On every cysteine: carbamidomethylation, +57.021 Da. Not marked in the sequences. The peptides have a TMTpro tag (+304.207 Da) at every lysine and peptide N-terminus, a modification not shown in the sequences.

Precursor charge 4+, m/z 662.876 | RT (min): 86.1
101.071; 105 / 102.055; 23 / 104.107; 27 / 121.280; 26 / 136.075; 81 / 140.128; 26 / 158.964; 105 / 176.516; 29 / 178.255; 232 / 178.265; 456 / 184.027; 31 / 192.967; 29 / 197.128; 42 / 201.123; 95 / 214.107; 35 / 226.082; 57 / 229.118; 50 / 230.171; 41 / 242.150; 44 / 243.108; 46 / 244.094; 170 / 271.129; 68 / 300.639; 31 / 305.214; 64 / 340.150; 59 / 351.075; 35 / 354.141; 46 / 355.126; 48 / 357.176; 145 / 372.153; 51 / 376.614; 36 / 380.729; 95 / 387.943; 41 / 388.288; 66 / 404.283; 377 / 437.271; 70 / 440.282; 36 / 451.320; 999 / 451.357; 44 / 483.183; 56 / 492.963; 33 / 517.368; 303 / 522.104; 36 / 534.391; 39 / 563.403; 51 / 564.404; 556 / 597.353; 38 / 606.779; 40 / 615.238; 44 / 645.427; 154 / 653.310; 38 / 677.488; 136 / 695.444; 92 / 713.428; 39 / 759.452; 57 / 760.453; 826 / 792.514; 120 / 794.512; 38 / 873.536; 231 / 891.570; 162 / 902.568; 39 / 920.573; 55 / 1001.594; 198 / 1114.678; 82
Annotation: 451.320 [y(1)], 564.404 [y(2)], 677.488 [y(3)], 792.514 [y(4)], 920.573 [y(5)], 404.283 [b(1)], 517.368 [b(2)], 645.427 [b(3)], 760.453 [b(4)], 873.536 [b(5)], 1001.594 [b(6)], 1114.678 [b(7)], 902.568 [y(5)-18], 201.123 [int(DL-28)], 229.118 [int(DL)], 242.150 [int(LQ)], 243.108 [int(NQ)], 244.094 [int(QD)], 354.141 [int(QEN-18)], 357.176 [int(LQD)], 372.153 [int(QEN)], 101.071 [immonium Q], 102.055 [immonium E], 305.214 [intact tag]
Possible sequences:
1. VLQDLQLDQENQQDLLK	confident, 99%
Modifications: only the fixed ones; Calculated mass: 2647.4678 Da; Cleavages seen: 12 of 16; Protein: Leucine zipper transcription factor-like protein 1 (Lztfl1, Q9JHQ5); Residues: 188-204; Protein's organism: Mus musculus; Precursor neutral mass: 2647.475 Da; Stretches of unproven order: D8-Q12

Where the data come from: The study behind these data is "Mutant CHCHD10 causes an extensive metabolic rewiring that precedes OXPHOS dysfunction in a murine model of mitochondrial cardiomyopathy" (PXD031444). Biological source: Mus musculus. Sample details: material: heart. Proteolytic enzyme: trypsin. MS/MS on Orbitrap Fusion Lumos, fragmentation by HCD.